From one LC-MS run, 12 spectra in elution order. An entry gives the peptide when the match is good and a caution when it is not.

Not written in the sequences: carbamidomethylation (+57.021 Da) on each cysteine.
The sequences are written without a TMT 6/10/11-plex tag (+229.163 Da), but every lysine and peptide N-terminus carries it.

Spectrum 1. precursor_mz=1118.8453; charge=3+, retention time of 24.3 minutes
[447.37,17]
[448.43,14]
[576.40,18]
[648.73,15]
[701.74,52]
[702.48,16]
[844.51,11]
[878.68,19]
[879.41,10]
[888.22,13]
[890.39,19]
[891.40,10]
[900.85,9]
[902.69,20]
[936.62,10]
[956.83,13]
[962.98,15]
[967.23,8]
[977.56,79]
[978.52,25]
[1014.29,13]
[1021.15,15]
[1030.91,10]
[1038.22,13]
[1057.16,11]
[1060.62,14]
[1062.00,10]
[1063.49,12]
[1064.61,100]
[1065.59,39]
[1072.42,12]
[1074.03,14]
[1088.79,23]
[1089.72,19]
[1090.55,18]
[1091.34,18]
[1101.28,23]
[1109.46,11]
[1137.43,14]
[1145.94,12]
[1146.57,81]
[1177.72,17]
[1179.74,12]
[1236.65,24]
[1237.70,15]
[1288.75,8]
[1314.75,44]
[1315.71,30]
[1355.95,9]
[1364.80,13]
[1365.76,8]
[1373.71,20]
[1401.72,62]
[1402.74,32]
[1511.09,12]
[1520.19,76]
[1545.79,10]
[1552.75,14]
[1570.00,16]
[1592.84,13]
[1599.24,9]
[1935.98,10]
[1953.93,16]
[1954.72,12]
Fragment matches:
y(8) 1064.61
b(8) or y(17)²⁺ 977.56
b(12) 1401.72
b(12)²⁺ 701.74
b(11) 1314.75
y(8)+i 1065.59
b(12)+i 1402.74
b(11)+i 1315.71
y(10) 1236.65
b(20)²⁺ 1088.79
a(12) 1373.71
b(7) 890.39
y(6) 878.68
y(3) 576.40
y(2) 447.37
b(10) 1177.72
b(5) 702.48
y(17) 1953.93
y(10)+i 1237.70
y(18)²⁺ 1021.15
y(13) 1552.75
y(11) 1364.80
b(21)²⁺ 1145.94
y(9) 1179.74
b(7)+i 891.40
b(17)-H2O²⁺ 936.62
y(15)²⁺ 900.85
y(25)²⁺ 1355.95
y(11)+i 1365.76
Suggested sequence: SPCAGSTSLSHSPGCSSTQGN[Deamidated]GENSTEAK
Confidence: high
Share of listed intensity explained: 55%; Residues the ladder does not order: S1-A4, S6-T7, S8-S10, P13-G14, C15-S16, S17-T18, G22-E23, N24-T26, A28-K29

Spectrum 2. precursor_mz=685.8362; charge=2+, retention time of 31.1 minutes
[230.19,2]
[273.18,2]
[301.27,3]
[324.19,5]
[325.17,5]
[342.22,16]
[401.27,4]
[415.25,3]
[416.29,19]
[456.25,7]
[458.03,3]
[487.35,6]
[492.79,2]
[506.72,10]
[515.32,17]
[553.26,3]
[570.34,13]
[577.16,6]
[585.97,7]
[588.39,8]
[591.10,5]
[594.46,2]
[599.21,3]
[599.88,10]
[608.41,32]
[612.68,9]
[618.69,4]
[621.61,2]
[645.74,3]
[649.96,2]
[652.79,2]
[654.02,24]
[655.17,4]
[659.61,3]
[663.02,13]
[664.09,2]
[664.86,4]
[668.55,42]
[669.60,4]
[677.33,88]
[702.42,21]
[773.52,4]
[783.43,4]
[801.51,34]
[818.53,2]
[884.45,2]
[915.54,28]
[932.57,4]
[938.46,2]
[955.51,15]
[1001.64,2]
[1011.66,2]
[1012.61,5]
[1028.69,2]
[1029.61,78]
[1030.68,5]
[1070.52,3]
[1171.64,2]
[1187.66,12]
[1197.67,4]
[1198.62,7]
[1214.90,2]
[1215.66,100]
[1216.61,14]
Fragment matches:
b(9) 1215.66
b(8) 1029.61
b(6) 801.51
b(7) 915.54
b(5) 702.42
b(2) 416.29
y(2) 342.22
y(8) 955.51
b(9)+i 1216.61
y(4) or b(4)-H2O 570.34
a(9) 1187.66
b(4) 588.39
y(3) 456.25
b(9)-NH3 1198.62
b(3) 487.35
b(8)+i 1030.68
y(2)-H2O 324.19
b(8)-NH3 1012.61
a(6) 773.52
b(9)-H2O 1197.67
y(9) 1070.52
b(1) 301.27
y(4)-NH3 553.26
y(8)-NH3 938.46
a(8) 1001.64
y(7) 884.45
b(8)-H2O 1011.66
a(1) 273.18
Suggested sequence: ADATNVNNWH
Confidence: very high
Share of listed intensity explained: 56%; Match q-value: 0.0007; Residues the ladder does not order: none

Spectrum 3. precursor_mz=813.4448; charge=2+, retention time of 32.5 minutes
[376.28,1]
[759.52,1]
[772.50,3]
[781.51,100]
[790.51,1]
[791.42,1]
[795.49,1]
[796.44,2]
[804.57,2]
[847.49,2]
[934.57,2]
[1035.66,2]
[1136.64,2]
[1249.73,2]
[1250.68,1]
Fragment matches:
y(5)-H2O 772.50
y(9) 1136.64
b(10) 1250.68
y(1) 376.28
Suggested sequence: M[Oxidation]ITTSGPTSEK
Confidence: high
Share of listed intensity explained: 6%; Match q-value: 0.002; Residues the ladder does not order: M1-I2, T3-E10

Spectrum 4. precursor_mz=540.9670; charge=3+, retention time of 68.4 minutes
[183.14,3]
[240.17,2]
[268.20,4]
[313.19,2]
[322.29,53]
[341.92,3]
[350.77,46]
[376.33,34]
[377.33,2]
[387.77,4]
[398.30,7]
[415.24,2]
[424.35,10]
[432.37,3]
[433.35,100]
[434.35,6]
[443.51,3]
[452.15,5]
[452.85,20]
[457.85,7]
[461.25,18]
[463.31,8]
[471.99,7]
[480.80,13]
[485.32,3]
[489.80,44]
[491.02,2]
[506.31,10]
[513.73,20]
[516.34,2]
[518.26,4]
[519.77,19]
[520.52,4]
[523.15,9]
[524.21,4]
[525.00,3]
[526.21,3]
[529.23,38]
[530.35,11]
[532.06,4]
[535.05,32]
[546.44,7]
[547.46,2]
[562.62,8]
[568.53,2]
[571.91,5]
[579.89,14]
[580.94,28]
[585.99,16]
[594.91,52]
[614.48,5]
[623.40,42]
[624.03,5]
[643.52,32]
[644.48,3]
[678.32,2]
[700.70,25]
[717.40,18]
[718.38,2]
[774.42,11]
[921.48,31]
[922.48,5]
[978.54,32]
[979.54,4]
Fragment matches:
y(2) 433.35
y(4)²⁺ 322.29
b(10)²⁺ 594.91
y(5)²⁺ 350.77
b(8)²⁺ 489.80
b(11)²⁺ 623.40
b(9)-H2O²⁺ 529.23
y(1) 376.33
precursor-H2O³⁺ 535.05
b(8) 978.54
y(4) 643.52
b(7) 921.48
y(7)²⁺ 452.85
b(7)²⁺ 461.25
b(5) 717.40
b(10)-H2O²⁺ 585.99
b(8)-H2O²⁺ 480.80
b(6) 774.42
y(6)²⁺ 424.35
b(2) 398.30
y(3) 546.44
y(2)+i 434.35
b(7)+i 922.48
b(8)+i 979.54
y(8)²⁺ 518.26
b(6)²⁺ 387.77
b(3) 485.32
y(4)+i 644.48
y(1)+i 377.33
b(5)+i 718.38
y(3)+i 547.46
Suggested sequence: PASTMGM[Oxidation]GPLGK
Confidence: very high
Share of listed intensity explained: 75%; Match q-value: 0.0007; Residues the ladder does not order: P1-A2

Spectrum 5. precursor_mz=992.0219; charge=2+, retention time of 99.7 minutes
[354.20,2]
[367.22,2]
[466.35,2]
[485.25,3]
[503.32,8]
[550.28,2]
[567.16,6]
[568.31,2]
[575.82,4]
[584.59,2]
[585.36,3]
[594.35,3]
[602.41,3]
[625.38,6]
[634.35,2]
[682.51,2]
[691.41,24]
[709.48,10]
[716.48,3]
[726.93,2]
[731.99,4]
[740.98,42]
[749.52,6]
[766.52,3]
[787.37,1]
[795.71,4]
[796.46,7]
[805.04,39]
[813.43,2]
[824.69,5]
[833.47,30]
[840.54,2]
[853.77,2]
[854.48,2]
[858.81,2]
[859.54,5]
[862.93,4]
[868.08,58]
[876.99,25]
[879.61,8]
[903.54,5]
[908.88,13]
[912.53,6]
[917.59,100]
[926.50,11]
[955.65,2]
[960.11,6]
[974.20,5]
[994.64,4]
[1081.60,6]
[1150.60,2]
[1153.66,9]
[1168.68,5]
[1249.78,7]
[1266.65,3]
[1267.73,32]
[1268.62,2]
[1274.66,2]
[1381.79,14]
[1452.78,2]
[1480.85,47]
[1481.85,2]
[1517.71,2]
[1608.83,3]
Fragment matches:
b(16)-H2O²⁺ 917.59
b(15)-H2O²⁺ 868.08
b(12) 1480.85
b(12)²⁺ 740.98
b(13)²⁺ 805.04
b(10) 1267.73
b(14)²⁺ 833.47
b(15)²⁺ 876.99
b(4)-H2O 691.41
b(11) 1381.79
b(16)²⁺ 926.50
b(4) 709.48
y(5) 503.32
b(6) 879.61
b(10)-H2O 1249.78
b(5)-NH3 749.52
b(8) 1081.60
b(9) 1168.68
b(7) 994.64
b(3) 594.35
y(6)-NH3 585.36
y(5)-H2O 485.25
y(6) 602.41
b(5) 766.52
b(13) 1608.83
y(7) 716.48
b(12)+i 1481.85
b(2) 466.35
b(10)+i 1268.62
y(13) 1274.66
b(9)-H2O 1150.60
Suggested sequence: HVQN[Deamidated]GLDSSVNVQGSVL
Confidence: very high
Share of listed intensity explained: 80%; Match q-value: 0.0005; Residues the ladder does not order: H1-V2

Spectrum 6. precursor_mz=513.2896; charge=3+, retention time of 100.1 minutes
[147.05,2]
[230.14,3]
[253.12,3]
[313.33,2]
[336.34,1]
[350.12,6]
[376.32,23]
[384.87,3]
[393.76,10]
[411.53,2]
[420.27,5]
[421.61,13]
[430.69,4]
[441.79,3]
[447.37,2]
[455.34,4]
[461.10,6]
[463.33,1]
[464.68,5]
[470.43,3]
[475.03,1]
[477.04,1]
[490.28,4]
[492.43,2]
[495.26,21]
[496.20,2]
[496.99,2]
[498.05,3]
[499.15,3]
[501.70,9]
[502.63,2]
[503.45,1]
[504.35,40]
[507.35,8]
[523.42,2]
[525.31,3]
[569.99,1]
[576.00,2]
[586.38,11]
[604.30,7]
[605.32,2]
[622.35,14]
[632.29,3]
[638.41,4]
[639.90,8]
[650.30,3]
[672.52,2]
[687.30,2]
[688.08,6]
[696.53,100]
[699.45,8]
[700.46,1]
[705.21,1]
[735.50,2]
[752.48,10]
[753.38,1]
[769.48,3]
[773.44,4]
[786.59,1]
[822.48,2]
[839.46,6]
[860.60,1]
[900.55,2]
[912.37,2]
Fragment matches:
b(10)²⁺ 696.53
b(3) 586.38
y(6) 752.48
b(5)²⁺ 393.76
b(9)²⁺ 639.90
b(4) 699.45
y(7) 839.46
y(7)²⁺ 420.27
y(5) 638.41
b(6)-H2O²⁺ 441.79
b(5)-NH3 769.48
y(4) 525.31
b(8)²⁺ 576.00
b(6) 900.55
y(1) 147.05
y(7)-NH3 822.48
b(4)+i 700.46
y(6)+i 753.38
Suggested sequence: IENLSNLHQLQ
Confidence: very high
Share of listed intensity explained: 44%; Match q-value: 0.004; Residues the ladder does not order: I1-N3

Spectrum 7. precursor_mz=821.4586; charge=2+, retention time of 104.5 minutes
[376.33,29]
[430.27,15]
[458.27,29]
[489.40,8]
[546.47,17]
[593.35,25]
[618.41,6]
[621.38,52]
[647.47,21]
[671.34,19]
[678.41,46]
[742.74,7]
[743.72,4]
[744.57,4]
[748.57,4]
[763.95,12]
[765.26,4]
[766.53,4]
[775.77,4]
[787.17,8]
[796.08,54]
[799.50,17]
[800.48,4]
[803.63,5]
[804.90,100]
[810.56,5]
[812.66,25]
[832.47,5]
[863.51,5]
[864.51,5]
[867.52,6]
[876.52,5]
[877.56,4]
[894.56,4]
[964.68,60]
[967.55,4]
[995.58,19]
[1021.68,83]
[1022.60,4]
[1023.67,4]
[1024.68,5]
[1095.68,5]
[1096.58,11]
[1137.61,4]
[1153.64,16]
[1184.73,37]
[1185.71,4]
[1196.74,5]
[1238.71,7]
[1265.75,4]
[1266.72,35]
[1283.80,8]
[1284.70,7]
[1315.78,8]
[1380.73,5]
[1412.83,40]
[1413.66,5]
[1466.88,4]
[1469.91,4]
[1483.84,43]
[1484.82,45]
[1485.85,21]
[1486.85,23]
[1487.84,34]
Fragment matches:
y(8) 1021.68
y(7) 964.68
b(3) 621.38
b(4) 678.41
y(9) 1184.73
b(10) 1266.72
b(2) 458.27
y(1) 376.33
a(3) 593.35
precursor-H2O²⁺ 812.66
y(4) 647.47
b(7) 995.58
y(3) 546.47
b(9) 1153.64
a(2) 430.27
b(8) 1096.58
y(10) 1315.78
y(2) 489.40
a(10) 1238.71
y(6) 867.52
b(6) 832.47
y(5) 810.56
a(7) 967.55
y(8)+i 1022.60
y(9)+i 1185.71
Suggested sequence: PMYGPGYTGLK
Confidence: very high
Share of listed intensity explained: 51%; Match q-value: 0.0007; Residues the ladder does not order: none

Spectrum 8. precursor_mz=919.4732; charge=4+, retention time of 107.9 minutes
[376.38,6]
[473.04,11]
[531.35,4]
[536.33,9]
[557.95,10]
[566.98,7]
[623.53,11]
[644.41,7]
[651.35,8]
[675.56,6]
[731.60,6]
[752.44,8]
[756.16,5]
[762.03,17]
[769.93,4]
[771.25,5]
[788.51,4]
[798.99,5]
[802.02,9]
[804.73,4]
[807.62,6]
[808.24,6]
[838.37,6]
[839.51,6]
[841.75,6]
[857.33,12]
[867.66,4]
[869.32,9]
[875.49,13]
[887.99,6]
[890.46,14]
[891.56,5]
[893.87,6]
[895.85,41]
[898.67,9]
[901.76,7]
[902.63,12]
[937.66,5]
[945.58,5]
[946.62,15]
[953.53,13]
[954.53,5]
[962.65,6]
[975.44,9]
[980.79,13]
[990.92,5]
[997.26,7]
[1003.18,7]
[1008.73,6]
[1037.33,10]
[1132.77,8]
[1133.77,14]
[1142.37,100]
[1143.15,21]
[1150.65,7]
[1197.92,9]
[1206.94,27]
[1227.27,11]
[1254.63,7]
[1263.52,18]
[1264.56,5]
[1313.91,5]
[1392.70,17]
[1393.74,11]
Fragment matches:
y(19)²⁺ 1142.37
y(20)²⁺ 1206.94
y(21)²⁺ or b(11) 1263.52
y(19)³⁺ 762.03
b(12) 1392.70
b(7) 875.49
y(6) 953.53
y(16)²⁺ 980.79
b(7)-H2O 857.33
b(12)+i 1393.74
y(17)²⁺ 1037.33
b(27)³⁺ 975.44
b(14)²⁺ or b(22)-H2O³⁺ 802.02
y(2) 536.33
y(4) 752.44
y(3) 651.35
y(9) 1254.63
b(4) 644.41
b(10) 1150.65
y(5) 839.51
b(5) 731.60
b(8) 962.65
y(1) 376.38
y(6)+i 954.53
y(22)²⁺ 1313.91
b(6) 788.51
b(3) 531.35
Suggested sequence: TAELSGSSSTLEPIISSSAHHVTTVNSTN[Deamidated]CK
Confidence: high
Could also be: TAELSGSSSTLEPIISSSAHHVTTVN[Deamidated]STNCK (very low)
The doubt is over which residue is modified.
Share of listed intensity explained: 52%; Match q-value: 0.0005; Residues the ladder does not order: T1-E3, P13-I14, S16-V22, T23-V25

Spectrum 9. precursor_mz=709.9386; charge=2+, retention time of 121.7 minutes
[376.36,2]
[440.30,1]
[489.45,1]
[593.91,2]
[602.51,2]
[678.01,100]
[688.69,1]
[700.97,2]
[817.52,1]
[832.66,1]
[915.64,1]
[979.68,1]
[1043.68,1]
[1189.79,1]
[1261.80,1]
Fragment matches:
y(1) 376.36
y(3) 602.51
b(7) 1043.68
y(2) 489.45
b(5) 817.52
Suggested sequence: PLM[Oxidation]TELLK
Confidence: high
Share of listed intensity explained: 6%; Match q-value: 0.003; Residues the ladder does not order: P1-E5

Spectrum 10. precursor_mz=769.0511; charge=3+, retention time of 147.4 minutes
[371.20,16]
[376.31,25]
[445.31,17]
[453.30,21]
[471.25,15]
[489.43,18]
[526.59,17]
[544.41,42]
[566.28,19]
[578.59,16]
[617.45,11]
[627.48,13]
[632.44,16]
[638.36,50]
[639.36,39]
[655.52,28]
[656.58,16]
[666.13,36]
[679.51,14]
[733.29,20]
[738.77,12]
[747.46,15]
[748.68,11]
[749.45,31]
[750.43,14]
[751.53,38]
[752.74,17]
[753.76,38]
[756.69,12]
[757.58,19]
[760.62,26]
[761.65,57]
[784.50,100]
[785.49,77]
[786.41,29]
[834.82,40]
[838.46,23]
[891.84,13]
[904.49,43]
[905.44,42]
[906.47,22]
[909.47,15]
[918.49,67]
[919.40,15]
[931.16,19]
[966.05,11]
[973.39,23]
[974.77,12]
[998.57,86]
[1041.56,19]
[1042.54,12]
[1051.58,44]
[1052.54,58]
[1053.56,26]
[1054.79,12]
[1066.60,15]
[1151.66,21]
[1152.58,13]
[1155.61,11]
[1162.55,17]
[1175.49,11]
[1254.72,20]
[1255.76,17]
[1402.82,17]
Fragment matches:
y(5) 638.36
y(8) 1051.58
y(7) 904.49
b(12)²⁺ 834.82
b(15)²⁺ 973.39
b(9) 1254.72
b(9)+i 1255.76
y(8)²⁺ 526.59
y(10)²⁺ 632.44
b(8)²⁺ 578.59
b(14)²⁺ 891.84
b(8) 1155.61
Suggested sequence: Q[Deamidated]SPLEPCLVFHEGGYWR
Confidence: very low
Could also be: QSPLEPCLVFHEGGYWR with an M+1 precursor (very low)
The 1 Da shift has two readings: isotope or deamidation.

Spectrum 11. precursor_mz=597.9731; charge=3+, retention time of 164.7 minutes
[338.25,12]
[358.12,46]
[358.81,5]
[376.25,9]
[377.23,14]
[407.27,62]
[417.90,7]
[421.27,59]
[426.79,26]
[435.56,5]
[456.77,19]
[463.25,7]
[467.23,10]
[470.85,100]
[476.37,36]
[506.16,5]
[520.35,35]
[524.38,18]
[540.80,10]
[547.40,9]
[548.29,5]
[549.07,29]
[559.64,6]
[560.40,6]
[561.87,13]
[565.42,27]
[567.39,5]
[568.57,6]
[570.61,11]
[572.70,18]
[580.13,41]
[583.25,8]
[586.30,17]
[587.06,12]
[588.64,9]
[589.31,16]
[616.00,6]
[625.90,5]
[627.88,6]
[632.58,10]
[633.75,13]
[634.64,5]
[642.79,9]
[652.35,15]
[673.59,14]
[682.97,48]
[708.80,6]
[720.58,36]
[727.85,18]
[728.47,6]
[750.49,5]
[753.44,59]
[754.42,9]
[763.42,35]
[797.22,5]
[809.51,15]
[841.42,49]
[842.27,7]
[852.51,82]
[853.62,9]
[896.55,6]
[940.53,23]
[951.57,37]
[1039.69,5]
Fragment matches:
b(6)²⁺ 470.85
y(6) 852.51
y(5) 753.44
b(5) 841.42
y(7) 951.57
y(7)²⁺ 476.37
b(7)²⁺ 520.35
y(6)²⁺ 426.79
b(6) 940.53
y(3) 524.38
b(10)²⁺ 727.85
b(11)²⁺ 809.51
y(4) 652.35
y(5)²⁺ 377.23
b(8)-H2O²⁺ 561.87
y(2) 338.25
y(5)+i 754.42
y(6)+i 853.62
b(3)-H3PO4 547.40
b(5)+i 842.27
y(6)-H2O²⁺ 417.90
y(10)-H3PO4²⁺ 616.00
b(7) 1039.69
b(9)-H2O²⁺ 625.90
Suggested sequence: AYT[Phospho]PVVVTQWYR
Confidence: moderate
Could also be: AY[Phospho]TPVVVTQWYR (very low)
The doubt is over which residue is modified.

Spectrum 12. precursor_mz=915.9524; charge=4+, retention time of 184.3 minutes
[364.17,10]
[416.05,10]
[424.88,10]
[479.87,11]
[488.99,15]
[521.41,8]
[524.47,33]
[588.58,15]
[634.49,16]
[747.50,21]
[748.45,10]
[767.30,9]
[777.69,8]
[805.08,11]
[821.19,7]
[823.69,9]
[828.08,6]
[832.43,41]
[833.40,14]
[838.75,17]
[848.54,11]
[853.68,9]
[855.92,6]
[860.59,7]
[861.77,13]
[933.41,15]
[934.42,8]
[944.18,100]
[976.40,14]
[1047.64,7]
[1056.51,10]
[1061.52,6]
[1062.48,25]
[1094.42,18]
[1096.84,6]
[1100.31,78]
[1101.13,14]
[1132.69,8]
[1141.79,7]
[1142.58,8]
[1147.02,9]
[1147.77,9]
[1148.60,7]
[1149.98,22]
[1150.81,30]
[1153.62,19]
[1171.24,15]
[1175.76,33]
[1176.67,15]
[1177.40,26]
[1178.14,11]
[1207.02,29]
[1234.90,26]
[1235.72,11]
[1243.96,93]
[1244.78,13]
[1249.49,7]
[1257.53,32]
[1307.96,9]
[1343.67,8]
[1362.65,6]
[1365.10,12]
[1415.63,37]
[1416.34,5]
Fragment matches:
y(22)²⁺ 1243.96
b(17)²⁺ 1100.31
y(7) 832.43
b(23)²⁺ 1415.63
b(7)²⁺ 524.47
b(8) 1175.76
b(20)²⁺ 1257.53
b(19)²⁺ 1207.02
b(4) 747.50
b(3) 634.49
b(6)²⁺ 488.99
b(8)+i 1176.67
y(8) 933.41
b(8)²⁺ 588.58
y(7)+i 833.40
b(22)²⁺ 1365.10
b(5) 848.54
y(3) 364.17
b(4)+i 748.45
y(23)²⁺ 1307.96
b(2) 521.41
y(8)+i 934.42
y(11) 1249.49
b(7) 1047.64
y(12) 1362.65
y(9) 1061.52
Suggested sequence: QYLLTQAQPGPWEYHSAVLTSQTPEEICAN
Confidence: very high
Share of listed intensity explained: 51%; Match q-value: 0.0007; Residues the ladder does not order: Q1-Y2, P9-A17, P24-I27, C28-N30

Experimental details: Material from Homo sapiens was analysed. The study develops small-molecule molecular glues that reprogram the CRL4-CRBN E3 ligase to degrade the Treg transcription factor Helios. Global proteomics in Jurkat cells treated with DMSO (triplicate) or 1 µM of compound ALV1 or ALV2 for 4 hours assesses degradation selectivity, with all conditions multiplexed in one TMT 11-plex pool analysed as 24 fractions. Experimental condition: run type: fraction series; strain: Jurkat; material: cells; health: T-cell acute lymphoblastic leukemia cell line; time: 4 hours; tmt channels: vehicle (DMSO) x3, ALV1 1 µM, ALV2 1 µM; fraction: 15. The proteins underwent trypsin digestion. Run on Orbitrap Fusion Lumos, fragmented with CID. Fragments were measured at unit resolution, so match them within 0.5 m/z.